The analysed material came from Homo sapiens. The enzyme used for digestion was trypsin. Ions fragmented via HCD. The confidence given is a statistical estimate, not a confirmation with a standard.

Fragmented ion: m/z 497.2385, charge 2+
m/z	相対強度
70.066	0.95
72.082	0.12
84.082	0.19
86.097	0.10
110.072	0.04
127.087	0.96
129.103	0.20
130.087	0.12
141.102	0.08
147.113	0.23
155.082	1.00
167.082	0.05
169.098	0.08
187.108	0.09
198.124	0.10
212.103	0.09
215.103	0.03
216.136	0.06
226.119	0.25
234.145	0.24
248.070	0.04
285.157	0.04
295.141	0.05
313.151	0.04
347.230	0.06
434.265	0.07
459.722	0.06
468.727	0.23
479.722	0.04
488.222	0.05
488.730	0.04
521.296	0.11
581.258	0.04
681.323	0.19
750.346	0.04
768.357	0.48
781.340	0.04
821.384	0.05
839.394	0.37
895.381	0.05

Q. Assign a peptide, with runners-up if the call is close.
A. GPASC(cam)SSLSK (confidence 0.99)

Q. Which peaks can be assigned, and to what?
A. [(147.113, "y1 +K"), (234.145, "y2 +S"), (347.230, "y3 +L"), (434.265, "y4 +S"), (521.296, "y5 +S"), (681.323, "y6 +C(cam)"), (768.357, "y7 +S"), (839.394, "y8 +A"), (468.727, "y9^2 +P"), (155.082, "b2 +GP"), (226.119, "b3 +A"), (313.151, "b4 +S"), (129.103, "y1-H2O"), (130.087, "y1-NH3"), (216.136, "y2-H2O"), (750.346, "y7-H2O"), (821.384, "y8-H2O"), (459.722, "y9-H2O^2"), (295.141, "b4-H2O"), (127.087, "a2"), (198.124, "a3"), (285.157, "a4"), (488.730, "parent-NH3^2"), (141.102, "internal-PA-CO"), (169.098, "internal-PA"), (248.070, "internal-SC(cam)"), (70.066, "immonium P"), (84.082, "immonium K-NH3"), (86.097, "immonium L/I")]

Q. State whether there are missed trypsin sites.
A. The peptide contains none.

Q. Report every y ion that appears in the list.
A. y1, y2, y3, y4, y5, y6, y7, y8 and y9.

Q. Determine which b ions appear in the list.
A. b2, b3 and b4.